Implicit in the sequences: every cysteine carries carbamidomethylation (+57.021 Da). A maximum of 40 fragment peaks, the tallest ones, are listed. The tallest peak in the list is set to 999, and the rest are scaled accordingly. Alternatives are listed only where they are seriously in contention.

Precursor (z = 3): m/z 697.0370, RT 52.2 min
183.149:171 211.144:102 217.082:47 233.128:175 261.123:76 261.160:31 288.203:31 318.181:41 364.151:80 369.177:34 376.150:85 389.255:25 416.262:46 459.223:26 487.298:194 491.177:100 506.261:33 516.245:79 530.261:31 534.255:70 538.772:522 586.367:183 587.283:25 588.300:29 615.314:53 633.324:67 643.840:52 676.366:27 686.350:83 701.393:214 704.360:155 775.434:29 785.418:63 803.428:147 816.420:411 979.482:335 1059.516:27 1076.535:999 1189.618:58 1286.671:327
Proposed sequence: AVSEFLGVPLPYDDVAQLR
Reliability: almost certain, 99%
Theoretical neutral mass: 2088.0892 Da
Explained intensity: 96%
Cleavages seen: 12 of 18
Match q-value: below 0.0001
Protein: NADH-ubiquinone oxidoreductase 78 kDa subunit, mitochondrial (CTHT_0005960, G0RYA1)
Neutral mass: 2088.089 Da
Order taken from the database: A1-F5, L6-G7, L18-R19
Peak annotations:
- y_9+, 1076.535
- y_9++, 538.772
- y_7+, 816.420
- y_8+, 979.482
- y_11+, 1286.671
- y_6+, 701.393
- y_4+, 487.298
- y_5+, 586.367
- int PY-CO, 233.128
- int PL-CO, 183.149
- b_7+, 704.360
- b_8+, 803.428
- int PL, 211.144
- int PYDD, 491.177
- int PYD, 376.150
- b_7-H2O+, 686.350
- int SEF, 364.151
- b_5-H2O+, 516.245
- int PY, 261.123
- b_5+, 534.255
- b_8-H2O+, 785.418
- y_10+, 1189.618
- y_11++, 643.840
- int SE, 217.082
- y_3+, 416.262
- int FLG, 318.181
- b_4-H2O+, 369.177
- a_5+, 506.261
- y_9-NH3++, 530.261
- int FL, 261.160
- y_2+, 288.203
- a_8+, 775.434
- a_7+, 676.366
- y_9-NH3+, 1059.516

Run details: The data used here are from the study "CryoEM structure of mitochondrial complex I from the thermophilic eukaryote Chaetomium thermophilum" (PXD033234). The analysed material came from Thermochaetoides thermophila. Recorded for this sample: material: purified mitochondrial complex I. The proteins were cleaved with trypsin. Run on Orbitrap Fusion Lumos, fragmented with HCD.